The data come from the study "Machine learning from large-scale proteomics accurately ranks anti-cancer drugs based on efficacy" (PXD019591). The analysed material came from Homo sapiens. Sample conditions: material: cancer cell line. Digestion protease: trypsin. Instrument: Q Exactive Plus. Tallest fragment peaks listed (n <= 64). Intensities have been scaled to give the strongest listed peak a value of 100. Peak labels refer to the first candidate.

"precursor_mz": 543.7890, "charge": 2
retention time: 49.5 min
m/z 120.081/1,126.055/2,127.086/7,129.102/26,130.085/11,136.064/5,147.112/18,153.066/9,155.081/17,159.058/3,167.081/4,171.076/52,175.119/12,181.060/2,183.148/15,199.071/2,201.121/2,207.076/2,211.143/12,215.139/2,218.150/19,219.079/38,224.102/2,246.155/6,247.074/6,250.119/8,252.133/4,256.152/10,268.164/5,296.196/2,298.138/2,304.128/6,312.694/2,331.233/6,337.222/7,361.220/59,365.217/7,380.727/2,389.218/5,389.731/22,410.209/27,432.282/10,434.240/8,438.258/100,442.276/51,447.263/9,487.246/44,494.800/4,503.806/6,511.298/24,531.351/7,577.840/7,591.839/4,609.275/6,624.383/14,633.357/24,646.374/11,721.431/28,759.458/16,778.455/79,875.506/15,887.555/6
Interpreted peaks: [(175.119, "y1 +R"), (246.155, "y2 +A"), (442.276, "y4 +PV"), (609.275, "y5 +S[+79.9663]"), (410.209, "y7++ +PL"), (487.246, "y9++ +PG"), (211.143, "b2 +IP"), (268.164, "b3 +G"), (365.217, "b4 +P"), (511.298, "y5-H3PO4"), (256.152, "y5-H3PO4++"), (624.383, "y6-H3PO4"), (312.694, "y6-H3PO4++"), (721.431, "y7-H3PO4"), (361.220, "y7-H3PO4++"), (778.455, "y8-H3PO4"), (389.731, "y8-H3PO4++"), (875.506, "y9-H3PO4"), (438.258, "y9-H3PO4++"), (183.148, "a2"), (337.222, "a4"), (494.800, "parent-H3PO4++"), (127.086, "internal PG-CO"), (155.081, "internal PG"), (252.133, "internal PGP")]
Top hit: IPGPLS[+79.9663]PVAR - 0.99
Chemical formula: C46H80N13O15P
Calculated monoisotopic mass: 1085.5634 Da
Precursor error: +0.0 ppm
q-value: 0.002
From protein: Protein PRRC2A (PRRC2A, P48634)
Species: Homo sapiens
Residues whose order the peaks leave open: P7-V8